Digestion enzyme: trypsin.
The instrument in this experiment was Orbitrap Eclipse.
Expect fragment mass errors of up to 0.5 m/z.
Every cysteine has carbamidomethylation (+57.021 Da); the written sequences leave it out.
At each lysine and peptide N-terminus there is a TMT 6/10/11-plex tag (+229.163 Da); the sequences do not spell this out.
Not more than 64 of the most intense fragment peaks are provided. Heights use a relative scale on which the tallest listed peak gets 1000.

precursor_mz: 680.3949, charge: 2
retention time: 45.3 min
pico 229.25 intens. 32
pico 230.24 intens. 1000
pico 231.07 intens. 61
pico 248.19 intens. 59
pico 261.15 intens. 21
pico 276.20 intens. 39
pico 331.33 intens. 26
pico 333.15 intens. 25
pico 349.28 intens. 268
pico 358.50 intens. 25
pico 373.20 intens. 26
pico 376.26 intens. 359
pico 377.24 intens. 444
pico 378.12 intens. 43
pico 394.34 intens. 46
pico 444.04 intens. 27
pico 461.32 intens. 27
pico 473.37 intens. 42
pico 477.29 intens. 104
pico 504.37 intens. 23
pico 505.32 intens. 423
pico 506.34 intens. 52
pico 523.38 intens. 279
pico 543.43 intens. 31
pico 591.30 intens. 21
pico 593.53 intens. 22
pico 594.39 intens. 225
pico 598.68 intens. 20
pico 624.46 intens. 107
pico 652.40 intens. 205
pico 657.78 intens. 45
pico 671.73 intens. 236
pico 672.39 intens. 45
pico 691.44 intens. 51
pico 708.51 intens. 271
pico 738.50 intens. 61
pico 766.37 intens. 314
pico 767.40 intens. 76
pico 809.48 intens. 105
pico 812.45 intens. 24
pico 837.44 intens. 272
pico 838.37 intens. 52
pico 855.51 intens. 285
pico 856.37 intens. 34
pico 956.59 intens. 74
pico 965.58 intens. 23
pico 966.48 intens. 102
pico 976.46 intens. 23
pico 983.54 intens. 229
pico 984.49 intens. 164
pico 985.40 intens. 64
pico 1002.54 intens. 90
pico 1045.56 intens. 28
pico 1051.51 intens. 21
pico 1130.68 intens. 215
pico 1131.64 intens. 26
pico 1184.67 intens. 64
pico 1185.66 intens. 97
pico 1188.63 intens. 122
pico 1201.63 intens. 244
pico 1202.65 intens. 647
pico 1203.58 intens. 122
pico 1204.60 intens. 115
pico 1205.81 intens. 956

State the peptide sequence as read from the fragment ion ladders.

The neutral mass is 1358.775 Da for the 2+ precursor at m/z 680.3949.

With water plus a proton (19.018) as the starting point, the y ladder from the C-terminus reads:
y1 376.26: +357.24 = K(+229.16)
y2 523.38: +147.12 = F
y3 594.39: +71.01 = A
y4 708.51: +114.12 = N
y5 855.51: +147.00 = F
y6 983.54: +128.03 = Q
End of the y ladder to MH+: 376.24 = F with the terminal +229.16

The b ions, taken from the N-terminus, build up from a proton (1.007):
b1 377.24: +376.23 = F with the terminal +229.16
b2 505.32: +128.08 = Q
b3 652.40: +147.08 = F
b4 766.37: +113.97 = N
b5 837.44: +71.07 = A
MH+ less water exceeds the last b ion by 504.33, corresponding to perhaps F + K(+229.16), or K(+229.16) + M(+15.99) (order unknown)

The peptide FQFNAFK is the match, with a theoretical mass of 1358.775 Da.

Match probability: 99%
Peak assignments:
a1 349.28
y1 376.26
b1 377.24
b1 isotope 378.12
a2 477.29
b2 505.32
y2 523.38
y3 594.39
a3 624.46
b3 652.40
precursor-H2O^2 671.73
y4-NH3 691.44
y4 708.51
a4 738.50
b4 766.37
b4 isotope 767.40
a5 809.48
b5 837.44
y5 855.51
y5 isotope 856.37
a6 956.59
y6-H2O 965.58
b6-H2O or y6-NH3 966.48
y6 983.54